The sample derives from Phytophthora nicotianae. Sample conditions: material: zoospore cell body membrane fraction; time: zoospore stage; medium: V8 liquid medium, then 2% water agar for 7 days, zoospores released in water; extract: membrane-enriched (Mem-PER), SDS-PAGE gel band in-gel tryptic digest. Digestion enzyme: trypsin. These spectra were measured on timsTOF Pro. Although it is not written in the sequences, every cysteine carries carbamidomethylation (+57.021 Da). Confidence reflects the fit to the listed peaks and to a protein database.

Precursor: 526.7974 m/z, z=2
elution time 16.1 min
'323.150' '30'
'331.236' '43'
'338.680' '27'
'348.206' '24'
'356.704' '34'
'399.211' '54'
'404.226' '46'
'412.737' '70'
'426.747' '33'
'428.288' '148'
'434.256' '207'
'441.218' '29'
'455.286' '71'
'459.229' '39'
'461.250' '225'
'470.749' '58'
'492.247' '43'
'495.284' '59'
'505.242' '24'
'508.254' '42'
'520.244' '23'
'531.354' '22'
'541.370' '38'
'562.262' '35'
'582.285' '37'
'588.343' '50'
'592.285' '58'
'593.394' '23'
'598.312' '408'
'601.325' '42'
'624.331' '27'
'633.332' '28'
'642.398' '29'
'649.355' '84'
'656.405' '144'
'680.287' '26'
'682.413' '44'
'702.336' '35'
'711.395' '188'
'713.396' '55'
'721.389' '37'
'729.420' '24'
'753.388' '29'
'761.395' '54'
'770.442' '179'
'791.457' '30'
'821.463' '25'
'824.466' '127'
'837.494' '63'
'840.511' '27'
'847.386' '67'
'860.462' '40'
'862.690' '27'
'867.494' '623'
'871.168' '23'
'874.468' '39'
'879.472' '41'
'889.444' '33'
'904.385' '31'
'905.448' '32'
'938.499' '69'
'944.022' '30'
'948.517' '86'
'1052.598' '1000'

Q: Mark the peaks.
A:
| m/z | ion |
|---|---|
| 404.23 | y_4 |
| 461.25 | y_5 +G |
| 598.31 | y_6 +H |
| 711.40 | y_7 +L |
| 824.47 | y_8 +L |
| 412.74 | y_8++ |
| 455.29 | b_4 |
| 649.36 | b_6 +HG |
| 860.46 | b_9-H2O |

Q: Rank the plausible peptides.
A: LDLLHGGATR (near certain)

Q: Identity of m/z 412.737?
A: The identity of the m/z 412.737 peak is y_8++: the last 8 residues (LLHGGATR), charge 2+.

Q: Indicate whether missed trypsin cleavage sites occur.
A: None were missed.